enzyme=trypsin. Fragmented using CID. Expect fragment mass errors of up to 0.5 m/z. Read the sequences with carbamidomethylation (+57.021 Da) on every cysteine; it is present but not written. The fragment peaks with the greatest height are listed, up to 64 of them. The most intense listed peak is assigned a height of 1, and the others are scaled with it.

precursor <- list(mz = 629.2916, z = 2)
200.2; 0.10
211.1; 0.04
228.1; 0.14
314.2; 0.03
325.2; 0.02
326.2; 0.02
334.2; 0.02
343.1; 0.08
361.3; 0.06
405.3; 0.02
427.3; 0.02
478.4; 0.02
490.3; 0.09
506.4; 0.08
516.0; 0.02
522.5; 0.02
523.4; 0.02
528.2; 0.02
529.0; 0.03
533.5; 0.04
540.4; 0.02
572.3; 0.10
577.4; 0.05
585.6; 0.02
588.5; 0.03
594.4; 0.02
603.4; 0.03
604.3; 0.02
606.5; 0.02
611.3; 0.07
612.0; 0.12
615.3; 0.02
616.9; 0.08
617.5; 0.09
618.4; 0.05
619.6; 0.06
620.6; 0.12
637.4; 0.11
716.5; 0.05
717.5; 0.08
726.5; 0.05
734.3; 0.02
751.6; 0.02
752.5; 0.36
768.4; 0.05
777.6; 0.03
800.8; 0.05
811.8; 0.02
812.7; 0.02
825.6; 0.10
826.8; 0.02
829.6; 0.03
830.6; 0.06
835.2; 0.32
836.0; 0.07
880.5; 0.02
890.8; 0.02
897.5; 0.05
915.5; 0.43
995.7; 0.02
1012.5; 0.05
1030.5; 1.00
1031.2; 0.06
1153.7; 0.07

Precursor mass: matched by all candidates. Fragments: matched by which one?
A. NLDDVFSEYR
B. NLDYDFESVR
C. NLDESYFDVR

NLDYDFESVR, option B.

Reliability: 99%
Ions assigned: 200.2 -> a2, 228.1 -> b2, 325.2 -> b3-H2O, 326.2 -> b3-NH3, 343.1 -> b3, 361.3 -> y3, 478.4 -> a4, 490.3 -> y4, 506.4 -> b4, 572.3 -> y9++, 603.4 -> b5-H2O, 620.6 -> precursor-H2O++, 637.4 -> y5, 752.5 -> y6, 768.4 -> b6, 915.5 -> y7, 1012.5 -> y8-H2O, 1030.5 -> y8